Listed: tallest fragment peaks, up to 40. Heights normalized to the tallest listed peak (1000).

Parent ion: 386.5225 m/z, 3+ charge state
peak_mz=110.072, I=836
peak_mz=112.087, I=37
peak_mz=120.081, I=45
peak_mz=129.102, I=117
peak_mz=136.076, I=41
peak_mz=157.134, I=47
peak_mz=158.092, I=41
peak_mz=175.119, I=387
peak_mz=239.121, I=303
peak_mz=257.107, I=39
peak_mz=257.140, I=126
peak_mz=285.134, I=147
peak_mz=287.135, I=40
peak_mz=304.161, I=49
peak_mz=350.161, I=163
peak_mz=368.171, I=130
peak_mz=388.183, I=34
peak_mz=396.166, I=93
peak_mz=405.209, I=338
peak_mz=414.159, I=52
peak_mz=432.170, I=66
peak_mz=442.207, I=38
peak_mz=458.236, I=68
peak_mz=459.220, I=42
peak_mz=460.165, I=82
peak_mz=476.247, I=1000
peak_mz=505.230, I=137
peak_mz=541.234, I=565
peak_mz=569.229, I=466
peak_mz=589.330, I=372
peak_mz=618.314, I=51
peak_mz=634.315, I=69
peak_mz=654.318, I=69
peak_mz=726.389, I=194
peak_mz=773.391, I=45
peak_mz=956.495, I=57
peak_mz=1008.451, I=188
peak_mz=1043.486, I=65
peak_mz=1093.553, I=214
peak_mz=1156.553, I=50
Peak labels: 110.072 [imm H]; 112.087 [imm R-NH3]; 120.081 [imm F]; 158.092 [y1-NH3]; 175.119 [y1]; 257.140 [a2]; 285.134 [b2]; 287.135 [y2-NH3]; 304.161 [y2]; 368.171 [b6-H2O²⁺]; 388.183 [y3-NH3]; 405.209 [y3]; 414.159 [b3-H2O]; 432.170 [b3]; 458.236 [y4-H2O]; 459.220 [y4-NH3]; 476.247 [y4]; 505.230 [b4-CH4SO]; 541.234 [a4]; 569.229 [b4]; 589.330 [y5]; 618.314 [b5-CH4SO]; 726.389 [y6]; 956.495 [y8-CH4SO]
Possible peptides:
  HFM(ox)HLATER (prob. 99%)
PTMs: oxidation on M3
Formula: C50H76N16O14S
Cleavages seen: 7 of 8
Neutral mass: 1156.546 Da
Order not fixed by the main ion series: H1-F2

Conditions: This one is from Nicotiana benthamiana. Sample conditions: material: leaf; extract: streptavidin-enriched biotinylated proteins; treatment: biotin labelling; method: Q Exactive HF, top7; pooled peak list. Digestion of the proteins employed trypsin. Charge deconvolution was applied to those fragments whose charge was readable.